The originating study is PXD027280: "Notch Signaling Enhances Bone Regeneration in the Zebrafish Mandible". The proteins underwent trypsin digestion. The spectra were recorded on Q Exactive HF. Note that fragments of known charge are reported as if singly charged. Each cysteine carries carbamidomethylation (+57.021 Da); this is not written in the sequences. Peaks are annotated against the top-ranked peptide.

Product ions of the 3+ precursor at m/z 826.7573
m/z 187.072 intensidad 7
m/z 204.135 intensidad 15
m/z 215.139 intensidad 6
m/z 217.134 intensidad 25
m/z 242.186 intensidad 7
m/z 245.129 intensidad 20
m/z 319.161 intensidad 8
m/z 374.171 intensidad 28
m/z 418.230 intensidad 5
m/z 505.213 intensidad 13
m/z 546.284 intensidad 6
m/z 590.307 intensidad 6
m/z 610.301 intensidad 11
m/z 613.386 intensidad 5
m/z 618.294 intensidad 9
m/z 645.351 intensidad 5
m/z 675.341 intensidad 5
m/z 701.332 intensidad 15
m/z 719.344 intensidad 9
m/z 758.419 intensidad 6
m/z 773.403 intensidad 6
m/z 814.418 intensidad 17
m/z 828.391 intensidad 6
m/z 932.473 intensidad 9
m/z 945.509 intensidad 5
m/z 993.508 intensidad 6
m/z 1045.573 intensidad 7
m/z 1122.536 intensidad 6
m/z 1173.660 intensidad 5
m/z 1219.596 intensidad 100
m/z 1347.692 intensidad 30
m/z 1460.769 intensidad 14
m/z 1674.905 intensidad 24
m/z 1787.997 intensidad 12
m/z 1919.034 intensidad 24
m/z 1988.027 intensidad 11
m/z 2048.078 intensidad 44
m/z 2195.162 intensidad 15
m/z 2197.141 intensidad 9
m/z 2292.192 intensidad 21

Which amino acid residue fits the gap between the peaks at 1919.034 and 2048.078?
Subtraction gives 129.044, which matches the residue mass of glutamate (E) (129.043).

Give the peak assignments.
204.14 → y2 +GK
319.16 → y3 +N[Deamidated]
418.23 → y4 +V
546.28 → y5 +Q
645.35 → y6 +V
993.51 → y9 +GYQ
1122.54 → y10 +E
1219.60 → y11 +P
610.30 → y11^2
1347.69 → y12 +K
1460.77 → y13 +I
1674.91 → y15 +TI
1788.00 → y16 +L
1919.03 → y17 +M
2048.08 → y18 +E
2195.16 → y19 +F
2292.19 → y20 +P
187.07 → b2 +GE
215.14 → internal LT
217.13 → internal PF-28
242.19 → internal IK
245.13 → internal PF
374.17 → internal EPF
505.21 → internal PFEM
618.29 → internal PFEML
719.34 → internal PFEMLT

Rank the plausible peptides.
GEPFEMLTIIKPEGYQVQVN[Deamidated]GK
ID confidence: 99%
Other contenders: n/a

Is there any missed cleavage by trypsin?
No.

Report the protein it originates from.
Si:dkey-151j17.4 (lgals4, A0A0R4II06), residues 467 to 488.

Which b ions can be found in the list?
b2.